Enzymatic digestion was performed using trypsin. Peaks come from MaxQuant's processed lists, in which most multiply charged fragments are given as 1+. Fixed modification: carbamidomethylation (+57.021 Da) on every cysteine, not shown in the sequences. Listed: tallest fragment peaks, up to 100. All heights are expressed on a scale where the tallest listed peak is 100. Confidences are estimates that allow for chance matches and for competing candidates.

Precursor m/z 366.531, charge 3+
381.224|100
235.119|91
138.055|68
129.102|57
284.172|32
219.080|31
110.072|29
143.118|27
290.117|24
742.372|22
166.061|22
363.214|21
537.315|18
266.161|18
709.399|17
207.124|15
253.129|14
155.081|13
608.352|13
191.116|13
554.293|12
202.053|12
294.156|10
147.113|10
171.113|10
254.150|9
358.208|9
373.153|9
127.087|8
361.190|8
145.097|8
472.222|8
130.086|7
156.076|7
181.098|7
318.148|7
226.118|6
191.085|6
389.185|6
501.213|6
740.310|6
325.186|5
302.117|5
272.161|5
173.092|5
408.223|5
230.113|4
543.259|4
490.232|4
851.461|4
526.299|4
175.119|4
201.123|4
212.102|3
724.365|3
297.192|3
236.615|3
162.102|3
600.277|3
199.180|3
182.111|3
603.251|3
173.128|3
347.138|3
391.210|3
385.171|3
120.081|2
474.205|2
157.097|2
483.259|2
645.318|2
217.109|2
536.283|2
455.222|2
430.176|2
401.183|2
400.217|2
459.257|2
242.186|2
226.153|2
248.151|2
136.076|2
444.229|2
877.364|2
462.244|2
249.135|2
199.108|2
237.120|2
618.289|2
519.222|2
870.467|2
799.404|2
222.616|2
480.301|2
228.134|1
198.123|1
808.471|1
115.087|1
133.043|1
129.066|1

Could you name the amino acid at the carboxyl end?
Lysine [K].

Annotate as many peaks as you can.
147.113 = y1 +K, 284.172 = y2 +H, 381.224 = y3 +P, 191.116 = y3(2+), 537.315 = y5 +GV, 608.352 = y6 +A, 709.399 = y7 +T, 808.471 = y8 +V, 219.080 = b2 +AM[Oxidation], 290.117 = b3 +A, 389.185 = b4 +V, 490.232 = b5 +T, 618.289 = b7 +AG, 129.102 = y1-H2O, 130.086 = y1-NH3, 266.161 = y2-H2O, 363.214 = y3-H2O, 155.081 = b2-CH4SO, 226.118 = b3-CH4SO, 325.186 = b4-CH4SO, 472.222 = b5-H2O, 543.259 = b6-H2O, 554.293 = b7-CH4SO, 600.277 = b7-H2O, 191.085 = a2, 361.190 = a4, 212.102 = internal TAG-H2O, 228.134 = internal AGV, 230.113 = internal TAG, 254.150 = internal GVP, 272.161 = internal AVT, 318.148 = internal M[Oxidation]AV, 391.210 = internal GVPH, 110.072 = immonium H

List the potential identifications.
AM[Oxidation]AVTAGVPHK
Confidence in the match: 99%

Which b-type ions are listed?
b2, b3, b4, b5 and b7.